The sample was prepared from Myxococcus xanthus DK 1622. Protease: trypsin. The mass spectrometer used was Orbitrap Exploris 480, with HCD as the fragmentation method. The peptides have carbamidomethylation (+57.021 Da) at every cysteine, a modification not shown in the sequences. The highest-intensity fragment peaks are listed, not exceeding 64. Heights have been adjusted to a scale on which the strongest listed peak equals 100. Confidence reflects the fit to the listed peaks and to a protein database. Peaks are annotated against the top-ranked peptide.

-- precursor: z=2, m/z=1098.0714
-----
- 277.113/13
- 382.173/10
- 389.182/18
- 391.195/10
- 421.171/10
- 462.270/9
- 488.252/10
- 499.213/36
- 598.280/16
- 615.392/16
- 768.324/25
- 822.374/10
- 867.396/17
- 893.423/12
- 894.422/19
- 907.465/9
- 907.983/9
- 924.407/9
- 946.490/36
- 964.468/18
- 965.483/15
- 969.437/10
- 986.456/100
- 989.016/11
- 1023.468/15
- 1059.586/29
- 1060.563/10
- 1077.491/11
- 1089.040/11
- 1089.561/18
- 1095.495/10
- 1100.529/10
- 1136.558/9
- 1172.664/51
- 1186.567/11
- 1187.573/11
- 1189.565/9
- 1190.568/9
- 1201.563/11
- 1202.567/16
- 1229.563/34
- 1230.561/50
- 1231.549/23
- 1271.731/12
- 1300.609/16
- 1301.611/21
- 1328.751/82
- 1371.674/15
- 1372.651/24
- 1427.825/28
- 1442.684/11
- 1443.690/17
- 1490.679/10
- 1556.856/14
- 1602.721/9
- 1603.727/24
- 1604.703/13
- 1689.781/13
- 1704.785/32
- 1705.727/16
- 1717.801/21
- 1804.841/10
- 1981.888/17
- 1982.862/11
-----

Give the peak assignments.
y5: 615.392
y8 +SED: 946.490
y9 +I: 1059.586
y10 +L: 1172.664
y11 +V: 1271.731
y12 +G: 1328.751
y13 +V: 1427.825
y14 +E: 1556.856
y17(2+) +YEQ: 989.016
b3 +AFY: 382.173
b6 +EQE: 768.324
b7 +V: 867.396
b8 +G: 924.407
b9 +V: 1023.468
b10 +L: 1136.558
p-NH3(2+): 1089.561
internal YEQ: 421.171

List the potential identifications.
1. AFYEQEVGVLISEDKLQAR (0.99)

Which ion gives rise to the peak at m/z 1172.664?
m/z 1172.664 is identified as y10, representing the last 10 residues (LISEDKLQAR), charge 1+.

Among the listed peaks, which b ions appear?
b3, b6, b7, b8, b9 and b10.

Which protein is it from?
Hypoxanthine phosphoribosyltransferase (hpt, Q1D299), residues 2 to 20.